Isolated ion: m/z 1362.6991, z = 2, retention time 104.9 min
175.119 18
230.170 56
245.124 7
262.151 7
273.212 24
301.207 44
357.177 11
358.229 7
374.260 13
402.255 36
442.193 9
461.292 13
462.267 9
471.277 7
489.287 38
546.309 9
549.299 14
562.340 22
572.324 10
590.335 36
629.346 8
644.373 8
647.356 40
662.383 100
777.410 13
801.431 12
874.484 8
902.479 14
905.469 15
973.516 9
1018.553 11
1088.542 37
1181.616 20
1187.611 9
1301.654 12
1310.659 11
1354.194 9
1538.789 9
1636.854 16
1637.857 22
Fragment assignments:
y1 +R	175.119
y2 +S	262.151
y4 +SL	462.267
y5 +S	549.299
y6 +L	662.383
y7 +D	777.410
y8 +Q	905.469
y9 +I	1018.553
y10 +Y	1181.616
y11 +E	1310.659
y14 +VNI	1636.854
b1 +[+229.1629]-A	301.207
b2 +T	402.255
b3 +S	489.287
b4 +T	590.335
b5 +G	647.356
b7 +PG	801.431
b8 +T	902.479
b9 +A	973.516
b10 +D	1088.542
b11 +V	1187.611
b12 +N	1301.654
y2-NH3	245.124
y6-H2O	644.373
b3-H2O	471.277
b4-H2O	572.324
b5-H2O	629.346
a1	273.212
a2	374.260
a3	461.292
a4	562.340
a8	874.484
precursor-NH3++	1354.194
NIE internal	357.177
PGTAD internal	442.193
cleaved tag	230.170
y14 M+1	1637.857
Matches:
  [+229.1629]-ATSTGPGTADVNIEYIQDLSSLSR - high
Modifications: a TMT 6/10/11-plex tag on the N-terminus
Calculated monoisotopic mass: 2723.3817 Da
Mass error: +0.7 ppm
Explained intensity: 97%
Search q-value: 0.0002
Source protein: Paramyosin, long form (Prm, P35415)
Location: 16-39
Observed mass: 2723.384 Da
Residues the ladder does not order: P6-G7, S21-L22

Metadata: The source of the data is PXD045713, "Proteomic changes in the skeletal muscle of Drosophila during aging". Material from Drosophila melanogaster was analysed. The sample: run type: fraction series; strain: w1118; material: thorax (skeletal muscle), male; mixed conditions: age 1 week and 8 weeks; fraction: 13. Proteins were subjected to digestion with trypsin. Instrument = Orbitrap Fusion; fragmentation = HCD.